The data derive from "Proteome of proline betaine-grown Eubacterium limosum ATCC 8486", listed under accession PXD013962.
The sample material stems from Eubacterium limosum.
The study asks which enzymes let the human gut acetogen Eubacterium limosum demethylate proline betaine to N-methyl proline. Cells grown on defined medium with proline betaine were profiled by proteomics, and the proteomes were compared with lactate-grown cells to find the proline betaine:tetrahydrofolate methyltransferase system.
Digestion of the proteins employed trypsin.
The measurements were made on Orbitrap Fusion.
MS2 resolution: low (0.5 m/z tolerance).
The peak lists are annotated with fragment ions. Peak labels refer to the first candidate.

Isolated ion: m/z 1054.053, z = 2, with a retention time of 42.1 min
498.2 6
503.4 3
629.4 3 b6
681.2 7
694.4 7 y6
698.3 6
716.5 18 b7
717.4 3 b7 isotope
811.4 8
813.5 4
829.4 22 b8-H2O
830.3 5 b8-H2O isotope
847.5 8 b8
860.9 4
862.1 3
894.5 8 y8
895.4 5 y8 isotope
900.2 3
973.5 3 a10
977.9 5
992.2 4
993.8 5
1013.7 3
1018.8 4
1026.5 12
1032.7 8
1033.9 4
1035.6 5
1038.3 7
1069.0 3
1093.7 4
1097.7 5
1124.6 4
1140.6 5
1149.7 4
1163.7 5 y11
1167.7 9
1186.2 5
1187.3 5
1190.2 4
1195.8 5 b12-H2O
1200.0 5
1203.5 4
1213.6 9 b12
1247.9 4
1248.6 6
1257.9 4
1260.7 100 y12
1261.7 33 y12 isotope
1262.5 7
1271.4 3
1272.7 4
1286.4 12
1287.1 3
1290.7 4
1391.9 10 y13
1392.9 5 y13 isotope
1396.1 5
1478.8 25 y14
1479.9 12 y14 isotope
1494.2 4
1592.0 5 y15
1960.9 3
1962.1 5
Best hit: SISDLISMPGLVSLDFADVK, probability 90%
Modified residues: none
Molecular formula: C94H155N21O31S
Share of listed intensity explained: 57%
Protein: Cell division protein FtsZ (ftsZ, A0AAC9QXG7)
Taxon: Eubacterium limosum